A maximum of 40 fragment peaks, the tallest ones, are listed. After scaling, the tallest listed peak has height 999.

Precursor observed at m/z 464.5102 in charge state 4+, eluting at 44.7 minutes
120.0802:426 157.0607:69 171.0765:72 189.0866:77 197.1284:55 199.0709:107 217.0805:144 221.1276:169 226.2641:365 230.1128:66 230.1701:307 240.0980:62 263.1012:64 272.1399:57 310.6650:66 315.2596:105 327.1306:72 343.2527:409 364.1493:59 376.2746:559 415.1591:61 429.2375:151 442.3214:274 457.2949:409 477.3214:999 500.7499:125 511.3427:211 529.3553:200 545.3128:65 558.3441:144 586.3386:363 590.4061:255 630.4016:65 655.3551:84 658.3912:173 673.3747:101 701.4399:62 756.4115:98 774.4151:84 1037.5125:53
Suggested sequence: (+229.16)-LNESTFDTQITK(+229.16) (very strong)
Molecular formula: C76[13C]8H137N17[15N]2O27
Share of listed intensity explained: 69%
Cleavages seen: 8 of 11
Residues the ladder does not order: F6-Q9
Matched peaks:
y(1)+: 376.2746
y(2)+: 477.3214
y(3)+: 590.4061
b(1)+: 343.2527
b(2)+: 457.2949
b(3)+: 586.3386
b(4)+: 673.3747
b(5)+: 774.4151
y(4)-NH3+: 701.4399
b(4)-H2O+: 655.3551
b(5)-H2O+: 756.4115
a(1)+: 315.2596
a(3)+: 558.3441
internal ST-H2O: 171.0765
internal ST: 189.0866
internal ES-H2O: 199.0709
internal ES: 217.0805
internal TQ: 230.1128
internal FD: 263.1012
internal TFD: 364.1493
imm(F): 120.0802
intact tag: 230.1701

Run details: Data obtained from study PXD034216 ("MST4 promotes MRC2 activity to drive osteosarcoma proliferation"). The sample under study is from Homo sapiens. Sample details: strain: SaOS-2; material: osteosarcoma cells; tmt mix: MST4 overexpression and empty vector control, three replicates each. Protease for the digest: trypsin. Setup: Orbitrap Fusion, HCD.